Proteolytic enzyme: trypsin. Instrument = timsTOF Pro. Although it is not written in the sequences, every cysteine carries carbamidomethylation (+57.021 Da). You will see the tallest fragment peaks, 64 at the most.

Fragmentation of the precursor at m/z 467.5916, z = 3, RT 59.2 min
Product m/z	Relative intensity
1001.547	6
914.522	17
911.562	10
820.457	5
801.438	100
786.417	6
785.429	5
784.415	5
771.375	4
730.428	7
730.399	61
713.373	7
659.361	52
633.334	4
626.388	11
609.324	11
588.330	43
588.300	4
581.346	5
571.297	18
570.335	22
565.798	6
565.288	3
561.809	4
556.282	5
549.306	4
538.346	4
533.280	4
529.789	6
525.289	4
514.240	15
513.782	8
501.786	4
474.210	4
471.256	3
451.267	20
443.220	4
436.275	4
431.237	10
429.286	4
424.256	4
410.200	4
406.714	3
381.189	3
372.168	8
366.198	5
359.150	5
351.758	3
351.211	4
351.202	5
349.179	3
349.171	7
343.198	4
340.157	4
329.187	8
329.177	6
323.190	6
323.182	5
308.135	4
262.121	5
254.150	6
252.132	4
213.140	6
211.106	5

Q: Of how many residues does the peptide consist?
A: 14 residues long.

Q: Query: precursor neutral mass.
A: 1399.753 Da; that is (m/z − 1.00728) times 3.

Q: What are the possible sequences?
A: ASIAGSIAAAHYIR (secure)

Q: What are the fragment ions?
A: 254.150 b3-18, 343.198 b4, 372.168 int(AHY), 451.267 y3, 529.789 y10^2, 571.297 y4-17, 588.330 y4, 659.361 y5, 713.373 y6-17, 730.399 y6, 784.415 y7-17, 801.438 y7, 914.522 y8, 1001.547 y9

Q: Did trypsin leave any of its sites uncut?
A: Zero.